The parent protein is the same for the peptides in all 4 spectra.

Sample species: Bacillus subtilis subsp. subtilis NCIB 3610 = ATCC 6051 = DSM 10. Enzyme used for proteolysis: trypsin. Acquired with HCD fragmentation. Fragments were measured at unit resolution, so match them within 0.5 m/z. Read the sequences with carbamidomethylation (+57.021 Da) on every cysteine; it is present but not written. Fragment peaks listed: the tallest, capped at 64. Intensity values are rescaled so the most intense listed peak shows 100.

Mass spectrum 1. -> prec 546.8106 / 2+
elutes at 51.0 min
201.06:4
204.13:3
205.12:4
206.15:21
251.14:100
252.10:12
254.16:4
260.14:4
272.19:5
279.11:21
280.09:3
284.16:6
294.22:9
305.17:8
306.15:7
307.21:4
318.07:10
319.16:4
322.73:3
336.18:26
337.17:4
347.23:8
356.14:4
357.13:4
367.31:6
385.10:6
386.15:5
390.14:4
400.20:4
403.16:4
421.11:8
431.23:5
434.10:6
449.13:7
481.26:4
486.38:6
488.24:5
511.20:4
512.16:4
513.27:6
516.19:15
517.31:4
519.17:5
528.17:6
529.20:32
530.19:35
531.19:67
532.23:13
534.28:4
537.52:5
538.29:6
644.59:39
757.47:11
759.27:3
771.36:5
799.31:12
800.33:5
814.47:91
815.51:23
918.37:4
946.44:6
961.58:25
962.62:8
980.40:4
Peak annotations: y2 +LK = 260.14, y3 +S = 347.23, y5 +PS = 531.19, y6 +L = 644.59, y6²⁺ = 322.73, y7 +L = 757.47, y8 +G = 814.47, y9 +F = 961.58, y9²⁺ = 481.26, b2 +MF = 279.11, b3 +G = 336.18, b4 +L = 449.13, b9 = 946.44, y5-H2O = 513.27, b3-H2O = 318.07, b4-H2O = 431.23, a2 = 251.14, a5 = 534.28, y5+i = 532.23, y8+i = 815.51, y9+i = 962.62
Candidates, best first:
1) MFGLLPSSLK (prob. 99%)

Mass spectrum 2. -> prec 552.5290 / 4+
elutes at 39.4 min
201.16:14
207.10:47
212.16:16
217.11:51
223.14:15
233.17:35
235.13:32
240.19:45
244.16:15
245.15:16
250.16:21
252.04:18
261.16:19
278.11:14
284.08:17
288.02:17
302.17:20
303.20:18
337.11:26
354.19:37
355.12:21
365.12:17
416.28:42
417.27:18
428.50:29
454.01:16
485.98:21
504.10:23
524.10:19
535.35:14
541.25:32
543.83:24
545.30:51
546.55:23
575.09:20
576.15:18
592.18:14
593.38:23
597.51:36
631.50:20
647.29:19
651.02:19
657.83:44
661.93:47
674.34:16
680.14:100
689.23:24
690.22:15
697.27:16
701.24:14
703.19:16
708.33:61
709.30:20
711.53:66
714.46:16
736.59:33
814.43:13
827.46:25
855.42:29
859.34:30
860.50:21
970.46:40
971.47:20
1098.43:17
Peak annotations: y2 +RK = 303.20, y3 +I = 416.28, y4 +E = 545.30, y5 +Y = 708.33, y6 +F = 855.42, y7 +D = 970.46, y8 +Q = 1098.43, y9²⁺ +Y = 631.50, y10²⁺ +P = 680.14, y11²⁺ +L = 736.59, y5+i = 709.30, y7+i = 971.47
Candidates, best first:
1) EQNLNHLPYQDFYEIRK (prob. 99%)

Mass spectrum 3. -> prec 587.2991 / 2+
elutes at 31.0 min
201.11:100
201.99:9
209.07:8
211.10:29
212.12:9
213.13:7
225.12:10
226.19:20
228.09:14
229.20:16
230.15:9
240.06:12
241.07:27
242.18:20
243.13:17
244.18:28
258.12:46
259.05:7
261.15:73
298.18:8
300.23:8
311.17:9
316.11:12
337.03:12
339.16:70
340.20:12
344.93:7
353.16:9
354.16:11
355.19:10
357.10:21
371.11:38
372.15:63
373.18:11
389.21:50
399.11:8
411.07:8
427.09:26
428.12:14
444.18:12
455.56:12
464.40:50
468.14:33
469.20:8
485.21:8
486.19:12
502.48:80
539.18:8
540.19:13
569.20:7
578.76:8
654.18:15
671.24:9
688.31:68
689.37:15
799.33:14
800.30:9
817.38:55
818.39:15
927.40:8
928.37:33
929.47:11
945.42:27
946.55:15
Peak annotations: y2 +NK = 261.15, y3 +Q = 389.21, y5 +WL = 688.31, y5²⁺ = 344.93, y6 +E = 817.38, y7 +Q = 945.42, b2 +EV = 229.20, b3 +Q = 357.10, b4 +E = 486.19, y3-H2O = 371.11, y3-NH3 = 372.15, y4-NH3 = 485.21, y7-H2O = 927.40, b2-H2O = 211.10, b3-H2O = 339.16, b4-H2O = 468.14, b5-H2O = 654.18, a2 = 201.11, y3-NH3+i = 373.18, y5+i = 689.37, y6+i = 818.39, y7+i = 946.55
Candidates, best first:
1) EVQEWLQNK (prob. 99%)

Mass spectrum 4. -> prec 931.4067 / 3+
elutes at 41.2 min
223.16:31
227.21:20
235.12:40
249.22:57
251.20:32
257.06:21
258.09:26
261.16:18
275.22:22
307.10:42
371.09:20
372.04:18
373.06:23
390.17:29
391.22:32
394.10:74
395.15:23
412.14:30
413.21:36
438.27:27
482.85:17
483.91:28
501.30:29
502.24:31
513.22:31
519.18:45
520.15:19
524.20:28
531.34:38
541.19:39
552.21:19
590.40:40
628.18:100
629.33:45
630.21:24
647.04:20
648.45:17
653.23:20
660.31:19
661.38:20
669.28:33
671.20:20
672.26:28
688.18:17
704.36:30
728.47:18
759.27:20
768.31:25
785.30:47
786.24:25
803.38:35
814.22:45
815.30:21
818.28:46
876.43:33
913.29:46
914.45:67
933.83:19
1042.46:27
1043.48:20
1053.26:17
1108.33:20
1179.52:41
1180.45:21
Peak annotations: y2 +CK = 307.10, y3 +S = 394.10, y4 +H = 531.34, y5 +P = 628.18, y6 +W = 814.22, y8 +ID = 1042.46, y9 +H = 1179.52, y9²⁺ = 590.40, y10²⁺ +I = 647.04, y11²⁺ +Y = 728.47, y12³⁺ +D = 524.20, y17²⁺ = 1053.26, b5 = 688.18, b6 +A = 759.27, b9 +SFD = 1108.33, b11²⁺ +ND = 669.28, b5-NH3 = 671.20, a2 = 249.22, y3+i = 395.15, y5+i = 629.33, y6+i = 815.30, y8+i = 1043.48, y9+i = 1180.45
Candidates, best first:
1) IYCNHASFDNDYIHIDWPHSCK (prob. 99%)

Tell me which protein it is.
2-hydroxy-3-keto-5-methylthiopentenyl-1-phosphate phosphatase (mtnX, O31667).

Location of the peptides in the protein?
MFGLLPSSLK (55-64), IYCNHASFDNDYIHIDWPHSCK (119-140), EQNLNHLPYQDFYEIRK (196-212), EVQEWLQNK (219-227).

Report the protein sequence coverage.
They account for 58 of the protein's 235 residues (25%).